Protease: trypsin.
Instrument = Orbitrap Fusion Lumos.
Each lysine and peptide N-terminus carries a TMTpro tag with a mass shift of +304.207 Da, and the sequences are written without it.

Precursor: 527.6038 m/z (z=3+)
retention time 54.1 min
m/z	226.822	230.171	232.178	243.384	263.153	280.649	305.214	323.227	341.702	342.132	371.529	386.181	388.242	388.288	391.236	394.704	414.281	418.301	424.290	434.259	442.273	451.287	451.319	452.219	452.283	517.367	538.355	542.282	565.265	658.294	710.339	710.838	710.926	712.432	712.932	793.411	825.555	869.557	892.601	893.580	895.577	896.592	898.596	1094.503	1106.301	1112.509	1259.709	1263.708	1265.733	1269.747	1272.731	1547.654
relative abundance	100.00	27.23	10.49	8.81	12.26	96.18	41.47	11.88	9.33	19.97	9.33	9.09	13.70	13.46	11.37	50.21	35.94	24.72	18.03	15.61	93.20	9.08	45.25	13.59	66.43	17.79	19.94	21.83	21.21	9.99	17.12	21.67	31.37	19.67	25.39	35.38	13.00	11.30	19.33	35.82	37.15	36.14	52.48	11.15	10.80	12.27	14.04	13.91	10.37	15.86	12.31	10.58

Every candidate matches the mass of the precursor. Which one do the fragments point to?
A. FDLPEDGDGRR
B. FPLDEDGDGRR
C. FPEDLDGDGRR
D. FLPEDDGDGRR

C, which is FPEDLDGDGRR. A count of matched b and y ions gives 4 for A, 4 for B, 7 for C and 4 for D.

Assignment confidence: 99%
Peak identities: [(280.649, "y_5^2"), (305.214, "cleaved tag"), (342.132, "int. PED"), (386.181, "int. GDGR"), (388.242, "y_3"), (394.704, "y_7^2"), (424.290, "a_1"), (452.219, "y_8^2"), (452.283, "b_1"), (542.282, "y_5-H2O"), (565.265, "y_10^2"), (658.294, "y_6-NH3"), (793.411, "b_4")]